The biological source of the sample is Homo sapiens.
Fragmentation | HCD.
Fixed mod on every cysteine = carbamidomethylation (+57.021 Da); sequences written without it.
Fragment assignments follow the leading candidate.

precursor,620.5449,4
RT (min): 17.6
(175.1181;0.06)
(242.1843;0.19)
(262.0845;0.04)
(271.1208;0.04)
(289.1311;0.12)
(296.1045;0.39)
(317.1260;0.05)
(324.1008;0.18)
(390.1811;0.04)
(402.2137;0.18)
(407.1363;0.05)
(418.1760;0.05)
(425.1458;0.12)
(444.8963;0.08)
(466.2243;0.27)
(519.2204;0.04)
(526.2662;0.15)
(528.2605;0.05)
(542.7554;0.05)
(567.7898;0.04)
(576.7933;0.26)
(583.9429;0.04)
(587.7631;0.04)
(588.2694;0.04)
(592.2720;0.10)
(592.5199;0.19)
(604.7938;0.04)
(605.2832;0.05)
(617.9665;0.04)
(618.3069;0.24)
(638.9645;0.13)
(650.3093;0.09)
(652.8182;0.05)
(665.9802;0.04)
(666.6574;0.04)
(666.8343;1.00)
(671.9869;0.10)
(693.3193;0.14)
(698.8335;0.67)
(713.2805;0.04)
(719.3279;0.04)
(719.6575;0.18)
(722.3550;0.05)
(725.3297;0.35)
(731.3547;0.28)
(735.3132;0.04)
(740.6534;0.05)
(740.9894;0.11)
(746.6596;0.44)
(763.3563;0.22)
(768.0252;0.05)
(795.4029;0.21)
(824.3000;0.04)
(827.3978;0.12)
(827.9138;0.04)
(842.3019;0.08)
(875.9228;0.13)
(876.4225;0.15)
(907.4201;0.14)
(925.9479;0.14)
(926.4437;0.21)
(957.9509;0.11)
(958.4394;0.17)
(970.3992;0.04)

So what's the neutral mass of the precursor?
From (m/z − 1.00728) × 4 we get 2478.150 Da.

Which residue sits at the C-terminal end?
Arginine [R].

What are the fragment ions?
666.83: y12-CH4SO^2 | 698.83: y12^2 | 746.66: y18^3 | 731.35: y13-CH4SO^2 | 466.22: y12^3 | 576.79: y10^2 | 618.31: y11-CH4SO^2 | 763.36: y13^2 | 795.40: y14-CH4SO^2 | 926.44: y16-CH4SO^2+i | 592.52: y19^4+i | 242.18: b2 | 402.21: b3 | 876.42: y7-NH3 | 526.27: y9^2 | 925.95: y16-CH4SO^2 | 693.32: y17^3 | 907.42: y15^2 | 638.96: y16^3 | 827.40: y14^2 | 425.15: int. CYT | 957.95: y16^2 | 592.27: y19^4 | 650.31: y11^2 | 175.12: y1 | 407.14: int. CYT-H2O | 418.18: int. CKE | 605.28: y15^3 | 567.79: y10-H2O^2 | 519.22: int. TCKE | 390.18: int. TCK

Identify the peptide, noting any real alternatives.
- LKCYTCKEPM(+15.99)TSASCRTITR, firm